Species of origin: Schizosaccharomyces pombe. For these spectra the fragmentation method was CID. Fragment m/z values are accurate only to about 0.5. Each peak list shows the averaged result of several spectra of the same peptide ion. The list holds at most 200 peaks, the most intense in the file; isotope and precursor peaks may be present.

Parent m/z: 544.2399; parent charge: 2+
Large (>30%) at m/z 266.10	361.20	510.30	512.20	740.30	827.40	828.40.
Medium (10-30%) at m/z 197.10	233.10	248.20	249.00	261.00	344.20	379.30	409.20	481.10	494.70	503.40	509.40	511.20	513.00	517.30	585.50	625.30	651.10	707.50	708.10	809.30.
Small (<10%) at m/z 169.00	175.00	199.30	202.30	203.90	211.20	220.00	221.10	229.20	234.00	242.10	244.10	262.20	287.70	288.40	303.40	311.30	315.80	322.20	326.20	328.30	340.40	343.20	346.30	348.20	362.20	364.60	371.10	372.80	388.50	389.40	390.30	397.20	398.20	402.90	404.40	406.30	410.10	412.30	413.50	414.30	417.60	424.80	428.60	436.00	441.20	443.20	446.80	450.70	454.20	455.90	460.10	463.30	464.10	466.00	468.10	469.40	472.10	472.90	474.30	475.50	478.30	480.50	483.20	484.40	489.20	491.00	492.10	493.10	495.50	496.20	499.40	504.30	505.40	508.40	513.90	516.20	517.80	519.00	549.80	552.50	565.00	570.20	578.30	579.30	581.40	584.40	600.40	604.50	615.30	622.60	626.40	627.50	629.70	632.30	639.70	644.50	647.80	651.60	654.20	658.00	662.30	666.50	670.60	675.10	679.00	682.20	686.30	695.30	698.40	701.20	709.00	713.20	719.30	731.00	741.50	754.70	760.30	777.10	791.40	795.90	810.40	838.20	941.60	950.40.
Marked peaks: [(322.20, "y2+"), (409.20, "y3+"), (510.30, "y4+"), (625.30, "y5+"), (740.30, "y6+"), (827.40, "y7+"), (261.00, "b2+"), (348.20, "b3+"), (578.30, "b5+"), (809.30, "y7-H2O+"), (233.10, "a2+"), (410.10, "y3+ isotope"), (511.20, "y4+ isotope"), (579.30, "b5+ isotope"), (626.40, "y5+ isotope"), (828.40, "y7+ isotope")]
First choice: M(ox)LSDDTSFR [0.99]
Modifications: oxidation on M1
Bond coverage: 6 of 8
Protein match: Uncharacterized protein C3H1.02c (SPAC3H1.02c, Q10068)
Species: Schizosaccharomyces pombe
Order not shown by the fragments: M1-L2, F8-R9